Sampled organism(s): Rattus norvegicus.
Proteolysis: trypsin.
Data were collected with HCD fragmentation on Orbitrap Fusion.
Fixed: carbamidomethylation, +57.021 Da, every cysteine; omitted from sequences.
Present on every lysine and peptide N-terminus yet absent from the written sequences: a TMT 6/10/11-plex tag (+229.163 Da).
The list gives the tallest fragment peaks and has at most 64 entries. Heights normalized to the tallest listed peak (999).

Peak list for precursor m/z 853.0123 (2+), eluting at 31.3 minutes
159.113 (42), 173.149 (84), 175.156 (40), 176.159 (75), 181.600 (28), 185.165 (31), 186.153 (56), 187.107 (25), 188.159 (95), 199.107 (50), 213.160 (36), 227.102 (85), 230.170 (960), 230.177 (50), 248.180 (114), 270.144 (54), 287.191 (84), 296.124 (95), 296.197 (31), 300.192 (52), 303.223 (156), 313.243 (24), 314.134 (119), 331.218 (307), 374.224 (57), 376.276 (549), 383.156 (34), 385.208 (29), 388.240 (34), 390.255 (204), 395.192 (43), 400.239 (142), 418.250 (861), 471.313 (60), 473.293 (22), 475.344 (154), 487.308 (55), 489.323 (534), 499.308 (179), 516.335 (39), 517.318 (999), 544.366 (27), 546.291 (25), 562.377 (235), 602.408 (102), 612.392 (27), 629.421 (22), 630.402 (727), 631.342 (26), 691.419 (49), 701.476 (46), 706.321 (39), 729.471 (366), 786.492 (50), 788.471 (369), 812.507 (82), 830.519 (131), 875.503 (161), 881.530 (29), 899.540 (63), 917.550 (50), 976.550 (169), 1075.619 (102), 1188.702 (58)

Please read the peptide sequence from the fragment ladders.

Precursor: m/z 853.0123; charge: 2+; neutral mass: 1704.010 Da.

y ions, from the C-terminus, starting at water plus a proton (19.018):
y1 376.276: +357.258 = K(+229.16)
y2 475.344: +99.068 = V
y3 562.377: +87.033 = S
y4 691.419: +129.042 = E
y5 788.471: +97.052 = P
y6 875.503: +87.032 = S
y7 976.550: +101.047 = T
y8 1075.619: +99.069 = V
y9 1188.702: +113.083 = L/I
From the end of the y ladder to the whole peptide (MH+): 516.32 = a mass that would fit M + R, after taking off the terminal +229.16

The b ladder begins at 1.007 (a proton) and is read from the N-terminus:
b1 331.218: +330.211 = T with the terminal +229.16
b2 418.250: +87.032 = S
b3 517.318: +99.068 = V
b4 630.402: +113.084 = L/I
b5 729.471: +99.069 = V
b6 830.519: +101.048 = T
b7 917.550: +87.031 = S

TSVIVTSPESVK matches; calculated mass 1704.007 Da. These steps cannot tell L from I.

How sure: 0.99
Explained peaks: 159.113 (internal SV-CO), 185.165 (internal VI-CO), 187.107 (internal SV), 199.107 (internal PE-CO), 213.160 (internal VI), 227.102 (internal PE), 230.170 (intact tag), 296.124 (internal SPE-H2O), 300.192 (internal SVI), 303.223 (a1), 314.134 (internal SPE), 331.218 (b1), 376.276 (y1), 385.208 (internal VTSP), 390.255 (a2), 400.239 (b2-H2O), 418.250 (b2), 475.344 (y2), 489.323 (a3), 499.308 (b3-H2O), 517.318 (b3), 544.366 (y3-H2O), 562.377 (y3), 602.408 (a4), 612.392 (b4-H2O), 630.402 (b4), 691.419 (y4), 701.476 (a5), 729.471 (b5), 788.471 (y5), 812.507 (b6-H2O), 830.519 (b6), 875.503 (y6), 899.540 (b7-H2O), 917.550 (b7), 976.550 (y7), 1075.619 (y8), 1188.702 (y9)